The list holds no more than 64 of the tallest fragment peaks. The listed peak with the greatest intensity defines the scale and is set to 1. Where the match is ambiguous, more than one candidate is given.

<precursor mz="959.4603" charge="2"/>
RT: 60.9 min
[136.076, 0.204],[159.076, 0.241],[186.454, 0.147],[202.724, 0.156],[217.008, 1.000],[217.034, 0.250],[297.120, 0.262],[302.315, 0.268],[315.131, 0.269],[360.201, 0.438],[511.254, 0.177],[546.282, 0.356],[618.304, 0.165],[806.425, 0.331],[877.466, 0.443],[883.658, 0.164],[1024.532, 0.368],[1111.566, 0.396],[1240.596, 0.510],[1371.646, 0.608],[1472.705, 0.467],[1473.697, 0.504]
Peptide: SASSLTMESFAFLWAGGR
Estimated confidence: 99%
Theoretical neutral mass: 1916.9091 Da
Precursor error: -1.6 ppm
Intensity explained: 64%
Backbone bonds with an ion: 10 of 17
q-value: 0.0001
From protein: Heterogeneous nuclear ribonucleoprotein U (HNRNPU, Q00839)
Protein positions: 307-324
Fragment annotation:
360.201  y4
546.282  y5
806.425  y7
877.466  y8
1024.532  y9
1111.566  y10
1240.596  y11
1371.646  y12
1472.705  y13
159.076  b2
315.131  b4-18
1473.697  y13 isotope

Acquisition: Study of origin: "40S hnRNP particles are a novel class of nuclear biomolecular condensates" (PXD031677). Sample from Homo sapiens. The proteins were cleaved with trypsin.